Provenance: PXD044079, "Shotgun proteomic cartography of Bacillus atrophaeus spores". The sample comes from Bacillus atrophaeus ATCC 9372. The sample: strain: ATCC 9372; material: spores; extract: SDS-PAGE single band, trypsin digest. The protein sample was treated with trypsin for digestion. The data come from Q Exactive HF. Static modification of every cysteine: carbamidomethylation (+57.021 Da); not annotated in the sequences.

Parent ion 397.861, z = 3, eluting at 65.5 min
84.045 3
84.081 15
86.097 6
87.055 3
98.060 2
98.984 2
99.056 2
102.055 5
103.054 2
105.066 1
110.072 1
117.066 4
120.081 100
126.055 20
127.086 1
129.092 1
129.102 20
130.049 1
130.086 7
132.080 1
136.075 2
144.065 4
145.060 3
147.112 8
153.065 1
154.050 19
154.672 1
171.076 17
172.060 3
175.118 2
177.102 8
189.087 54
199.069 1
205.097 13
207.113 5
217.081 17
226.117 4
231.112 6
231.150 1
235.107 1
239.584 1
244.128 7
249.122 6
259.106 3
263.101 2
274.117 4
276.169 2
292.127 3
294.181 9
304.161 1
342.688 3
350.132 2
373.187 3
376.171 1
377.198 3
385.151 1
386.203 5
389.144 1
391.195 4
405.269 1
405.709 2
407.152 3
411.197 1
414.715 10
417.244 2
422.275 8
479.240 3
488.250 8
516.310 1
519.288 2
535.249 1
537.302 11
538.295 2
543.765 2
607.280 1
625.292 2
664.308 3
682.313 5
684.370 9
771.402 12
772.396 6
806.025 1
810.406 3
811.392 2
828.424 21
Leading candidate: SEFGSFDKFK
Match confidence: 99%
Not ruled out: none
Mods: none; Formula: C56H78N12O17; Calculated monoisotopic mass: 1190.5608 Da; Share of listed intensity explained: 73%; Cleavages seen: 8 of 9; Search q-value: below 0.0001; Source protein: Superoxide dismutase (BATR1942_10825, A0ABM5LYY9); Location: 107-116; Order taken from the database: S1-E2
Peaks accounted for:
147.112,y1
294.181,y2
422.275,y3
537.302,y4
684.370,y5
342.688,y5²⁺
771.402,y6
386.203,y6²⁺
828.424,y7
414.715,y7²⁺
488.250,y8²⁺
217.081,b2
129.102,y1-H2O
130.086,y1-NH3
276.169,y2-H2O
519.288,y4-H2O
377.198,y6-H2O²⁺
810.406,y7-H2O
811.392,y7-NH3
405.709,y7-H2O²⁺
479.240,y8-H2O²⁺
543.765,y9-H2O²⁺
199.069,b2-H2O
189.087,a2
117.066,int. GS-CO
145.060,int. GS
177.102,int. FG-CO
205.097,int. FG
207.113,int. SF-CO
235.107,int. SF
244.128,int. DK
263.101,int. FD
274.117,int. FGS-H2O
292.127,int. FGS
350.132,int. SFD
391.195,int. FDK
407.152,int. GSFD
84.045,imm E-H2O
84.081,imm K-NH3
102.055,imm E
120.081,imm F